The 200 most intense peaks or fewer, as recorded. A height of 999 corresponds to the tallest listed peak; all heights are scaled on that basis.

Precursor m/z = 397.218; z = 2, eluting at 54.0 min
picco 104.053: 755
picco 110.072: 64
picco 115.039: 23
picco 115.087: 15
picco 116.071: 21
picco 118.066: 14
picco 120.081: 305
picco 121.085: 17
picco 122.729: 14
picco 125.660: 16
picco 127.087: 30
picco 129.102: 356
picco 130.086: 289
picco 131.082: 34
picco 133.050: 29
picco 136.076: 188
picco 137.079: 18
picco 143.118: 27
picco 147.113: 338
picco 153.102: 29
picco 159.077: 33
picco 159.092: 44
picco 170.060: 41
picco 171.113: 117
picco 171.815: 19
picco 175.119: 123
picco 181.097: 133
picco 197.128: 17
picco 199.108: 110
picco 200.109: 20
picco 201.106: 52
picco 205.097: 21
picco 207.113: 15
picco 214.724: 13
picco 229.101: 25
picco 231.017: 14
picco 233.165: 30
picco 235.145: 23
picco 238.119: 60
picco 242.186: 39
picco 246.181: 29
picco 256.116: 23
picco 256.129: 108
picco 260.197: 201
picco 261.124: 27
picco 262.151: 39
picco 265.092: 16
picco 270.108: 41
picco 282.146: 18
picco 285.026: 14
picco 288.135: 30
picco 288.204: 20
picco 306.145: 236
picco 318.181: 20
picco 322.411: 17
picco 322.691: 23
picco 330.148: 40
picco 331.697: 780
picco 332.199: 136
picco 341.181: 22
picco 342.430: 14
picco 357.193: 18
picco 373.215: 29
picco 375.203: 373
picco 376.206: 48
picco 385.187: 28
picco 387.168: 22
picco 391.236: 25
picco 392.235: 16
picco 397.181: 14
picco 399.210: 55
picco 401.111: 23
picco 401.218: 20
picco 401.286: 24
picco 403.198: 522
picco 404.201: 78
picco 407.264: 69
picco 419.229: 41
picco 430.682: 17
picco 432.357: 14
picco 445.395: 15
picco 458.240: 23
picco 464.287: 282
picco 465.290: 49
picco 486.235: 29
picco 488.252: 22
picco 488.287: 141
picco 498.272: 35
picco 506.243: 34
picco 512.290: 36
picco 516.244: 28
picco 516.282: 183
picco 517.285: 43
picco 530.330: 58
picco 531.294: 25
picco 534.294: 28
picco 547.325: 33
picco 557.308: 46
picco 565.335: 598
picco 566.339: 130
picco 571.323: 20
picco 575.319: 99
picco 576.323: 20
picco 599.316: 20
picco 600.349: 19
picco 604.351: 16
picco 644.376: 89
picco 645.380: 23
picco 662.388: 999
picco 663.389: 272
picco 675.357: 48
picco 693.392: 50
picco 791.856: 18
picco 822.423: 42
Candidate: MPTGFIK, firm, 99%
Intensity explained: 74%
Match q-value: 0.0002
Order taken from the database: none
Peak assignments: [(147.113, "y1"), (260.197, "y2"), (407.264, "y3"), (464.287, "y4"), (565.335, "y5"), (662.388, "y6"), (331.697, "y6(2+)"), (229.101, "b2"), (330.148, "b3"), (387.168, "b4"), (129.102, "y1-18"), (130.086, "y1-17"), (242.186, "y2-18"), (547.325, "y5-18"), (644.376, "y6-18"), (322.691, "y6-18(2+)"), (201.106, "a2"), (131.082, "int. TG-28"), (159.077, "int. TG"), (171.113, "int. PT-28"), (181.097, "int. PT-18"), (199.108, "int. PT"), (205.097, "int. GF"), (238.119, "int. PTG-18"), (256.129, "int. PTG"), (288.135, "int. TGF-18"), (306.145, "int. TGF"), (318.181, "int. GFI"), (403.198, "int. PTGF"), (419.229, "int. TGFI"), (516.282, "int. PTGFI"), (104.053, "immonium M"), (120.081, "immonium F"), (121.085, "immonium F isotope"), (200.109, "int. PT isotope"), (332.199, "y6(2+) isotope"), (404.201, "int. PTGF isotope"), (465.290, "y4 isotope"), (517.285, "int. PTGFI isotope"), (566.339, "y5 isotope"), (645.380, "y6-18 isotope"), (663.389, "y6 isotope")]

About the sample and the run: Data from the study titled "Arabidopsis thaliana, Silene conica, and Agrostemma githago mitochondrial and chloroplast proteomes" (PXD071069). Sample conditions: organism: Arabidopsis thaliana; strain: Col-0; material: purified chloroplasts from rosette leaves; time: about 9 weeks after sowing; medium: potting mix, short day (10 h light); extract: PreOmics iST lysis, S-trap tryptic digest. Proteins were subjected to digestion with trypsin. MS/MS on Q Exactive HF, fragmentation by HCD.